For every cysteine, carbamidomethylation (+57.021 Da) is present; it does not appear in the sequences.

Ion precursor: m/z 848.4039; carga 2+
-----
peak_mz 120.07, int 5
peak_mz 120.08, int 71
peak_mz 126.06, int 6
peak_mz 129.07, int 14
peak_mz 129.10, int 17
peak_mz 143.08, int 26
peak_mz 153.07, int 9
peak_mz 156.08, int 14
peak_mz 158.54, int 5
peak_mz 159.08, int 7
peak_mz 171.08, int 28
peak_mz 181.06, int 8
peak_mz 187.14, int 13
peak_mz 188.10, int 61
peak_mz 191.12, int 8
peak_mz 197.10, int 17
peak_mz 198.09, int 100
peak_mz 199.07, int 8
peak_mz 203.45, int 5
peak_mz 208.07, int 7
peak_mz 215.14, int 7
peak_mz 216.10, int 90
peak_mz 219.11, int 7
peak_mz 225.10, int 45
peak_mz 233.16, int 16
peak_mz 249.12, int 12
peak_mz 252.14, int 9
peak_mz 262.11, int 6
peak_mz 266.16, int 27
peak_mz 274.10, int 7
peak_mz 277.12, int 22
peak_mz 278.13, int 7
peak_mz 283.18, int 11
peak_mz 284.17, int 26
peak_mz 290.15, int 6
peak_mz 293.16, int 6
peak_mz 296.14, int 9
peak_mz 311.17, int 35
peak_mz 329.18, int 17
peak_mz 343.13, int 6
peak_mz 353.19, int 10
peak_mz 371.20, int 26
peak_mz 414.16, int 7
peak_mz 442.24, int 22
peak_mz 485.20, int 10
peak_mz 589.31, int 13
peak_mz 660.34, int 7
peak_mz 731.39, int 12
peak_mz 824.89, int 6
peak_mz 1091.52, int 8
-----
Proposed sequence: NTIFESGTDAAFASHK (prob. 99%)
Modifications: none | Elemental formula: C74H110N20O26 | Calculated mass: 1694.7900 Da | Error: +1.9 ppm | Share of listed intensity explained: 81% | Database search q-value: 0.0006 | Measured neutral mass: 1694.793 Da | Order not shown by the fragments: N1-T2, F4-E5, S6-D9, H15-K16
Assigned peaks:
198.09,b2-H2O
216.10,b2
120.08,imm. F
188.10,a2
225.10,SH internal
311.17,b3-H2O
266.16,y2-H2O
371.20,y3
143.08,AA internal
284.17,y2
277.12,FE internal
442.24,y4
197.10,SH-CO internal
129.10,y1-H2O
329.18,b3
589.31,y5
187.14,TI-CO internal
731.39,y7
249.12,FE-CO internal
353.19,y3-H2O
296.14,ASH internal
1091.52,y11
191.12,AF-CO internal
199.07,b2-NH3
660.34,y6
159.08,GT internal
219.11,AF internal
215.14,TI internal
274.10,ESG internal
278.13,ASH-H2O internal
290.15,AAF internal

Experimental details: Proteolytic enzyme: trypsin. The fragmentation method was HCD.